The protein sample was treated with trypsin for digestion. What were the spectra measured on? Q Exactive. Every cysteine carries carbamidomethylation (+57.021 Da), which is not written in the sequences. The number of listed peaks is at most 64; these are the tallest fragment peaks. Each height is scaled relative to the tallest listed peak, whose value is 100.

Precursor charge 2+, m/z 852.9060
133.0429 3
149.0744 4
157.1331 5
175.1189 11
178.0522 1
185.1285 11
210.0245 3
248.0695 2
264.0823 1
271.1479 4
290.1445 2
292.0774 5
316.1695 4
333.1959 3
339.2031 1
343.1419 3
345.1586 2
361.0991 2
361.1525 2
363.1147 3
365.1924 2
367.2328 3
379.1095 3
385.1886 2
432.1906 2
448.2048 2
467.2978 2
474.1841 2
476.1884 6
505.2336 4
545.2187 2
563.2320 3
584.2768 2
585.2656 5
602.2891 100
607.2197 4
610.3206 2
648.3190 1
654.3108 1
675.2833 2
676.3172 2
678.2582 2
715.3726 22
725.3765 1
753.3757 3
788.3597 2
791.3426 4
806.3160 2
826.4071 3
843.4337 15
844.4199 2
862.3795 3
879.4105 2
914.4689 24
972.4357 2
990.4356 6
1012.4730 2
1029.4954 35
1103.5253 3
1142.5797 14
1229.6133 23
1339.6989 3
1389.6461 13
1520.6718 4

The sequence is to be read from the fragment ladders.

The precursor m/z of 852.9060 at charge 2+ translates to a neutral mass of 1703.797 Da.

y ladder, starting at 19.018 for water plus a proton, read from the C-terminus:
y1 175.1189: +156.1011 = R
y2 290.1445: +115.0256 = D
y4 505.2336: +215.0891 = a gap consistent with N + T, or Q + S
y5 602.2891: +97.0555 = P
y6 715.3726: +113.0835 = L/I
y7 843.4337: +128.0611 = Q
y8 914.4689: +71.0352 = A
y9 1029.4954: +115.0265 = D
y10 1142.5797: +113.0843 = L/I
y11 1229.6133: +87.0336 = S
y12 1389.6461: +160.0328 = C(+57.02)
y13 1520.6718: +131.0257 = M
Interval from the last y ion to the full peptide (MH+): 184.13 = a gap consistent with A + L/I

From a start of one proton (1.007), the b ions read from the N-terminal end:
b2 185.1285: +184.1212 = a gap consistent with A + L/I
b3 316.1695: +131.0410 = M
b5 563.2320: +247.0625 = a gap consistent with C(+57.02) + S
b6 676.3172: +113.0852 = L/I
b7 791.3426: +115.0254 = D
b8 862.3795: +71.0369 = A
b9 990.4356: +128.0561 = Q
b10 1103.5253: +113.0897 = L/I

Result: (184.1212 Da)MCSLDAQLP(215.0891 Da)DR, incomplete where a mass is shown. Any L could be I.

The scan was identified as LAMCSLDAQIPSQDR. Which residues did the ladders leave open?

184.1212 = LA (calculated 184.121)
215.0891 = SQ (calculated 215.091)
Whole peptide: calculated 1703.797 Da, measured 1703.797.

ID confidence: very strong, 99%
Explained peaks: 175.1189: y1, 290.1445: y2, 505.2336: y4, 602.2891: y5, 715.3726: y6, 843.4337: y7, 914.4689: y8, 1029.4954: y9, 1142.5797: y10, 1229.6133: y11, 1389.6461: y12, 1520.6718: y13, 185.1285: b2, 316.1695: b3, 563.2320: b5, 676.3172: b6, 791.3426: b7, 862.3795: b8, 990.4356: b9, 1103.5253: b10, 584.2768: y5-H2O, 585.2656: y5-NH3, 826.4071: y7-NH3, 1012.4730: y9-NH3, 545.2187: b5-H2O, 972.4357: b9-H2O, 157.1331: a2, 648.3190: a6, 248.0695: internal CS, 264.0823: internal MC-CO, 292.0774: internal MC, 339.2031: internal QIP, 343.1419: internal CSL-H2O, 361.0991: internal MCS-H2O, 361.1525: internal CSL, 363.1147: internal AMC, 379.1095: internal MCS, 133.0429: imm. C(cam)